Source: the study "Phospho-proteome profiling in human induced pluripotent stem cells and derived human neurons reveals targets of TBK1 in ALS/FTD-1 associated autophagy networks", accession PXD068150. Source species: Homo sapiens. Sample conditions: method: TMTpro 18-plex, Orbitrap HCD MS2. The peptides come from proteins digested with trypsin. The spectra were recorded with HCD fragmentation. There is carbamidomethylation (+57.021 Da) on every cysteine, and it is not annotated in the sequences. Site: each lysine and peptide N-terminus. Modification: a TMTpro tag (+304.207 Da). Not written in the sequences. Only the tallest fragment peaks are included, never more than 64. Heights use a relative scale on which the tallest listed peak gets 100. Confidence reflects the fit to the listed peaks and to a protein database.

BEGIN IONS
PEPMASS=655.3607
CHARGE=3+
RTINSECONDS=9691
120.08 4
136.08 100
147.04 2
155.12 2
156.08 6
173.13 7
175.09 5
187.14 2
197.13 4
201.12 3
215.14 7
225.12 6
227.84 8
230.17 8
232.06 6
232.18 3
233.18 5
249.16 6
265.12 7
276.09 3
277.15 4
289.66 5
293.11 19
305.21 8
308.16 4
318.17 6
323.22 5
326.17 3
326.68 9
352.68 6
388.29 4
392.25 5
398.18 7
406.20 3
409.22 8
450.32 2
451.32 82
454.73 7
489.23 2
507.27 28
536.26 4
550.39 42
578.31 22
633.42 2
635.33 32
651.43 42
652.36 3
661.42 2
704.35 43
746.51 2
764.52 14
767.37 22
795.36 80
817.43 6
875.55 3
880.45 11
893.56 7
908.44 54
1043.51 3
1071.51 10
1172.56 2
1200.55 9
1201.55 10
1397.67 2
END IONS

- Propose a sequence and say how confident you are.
  - SDAGCLYELTVK 0.99

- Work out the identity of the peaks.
  451.32 y1
550.39 y2
651.43 y3
764.52 y4
893.56 y5
392.25 b1
507.27 b2
578.31 b3
635.33 b4
795.36 b5
908.44 b6
1071.51 b7
1200.55 b8
633.42 y3-H2O
746.51 y4-H2O
875.55 y5-H2O
767.37 a5
880.45 a6
1043.51 a7
1172.56 a8
173.13 internal TV-CO
187.14 internal LT-CO
197.13 internal LT-H2O
201.12 internal TV
215.14 internal LT
249.16 internal LY-CO
265.12 internal YE-CO
277.15 internal LY
293.11 internal YE
406.20 internal LYE
136.08 imm(Y)
305.21 intact tag
1201.55 b8 13C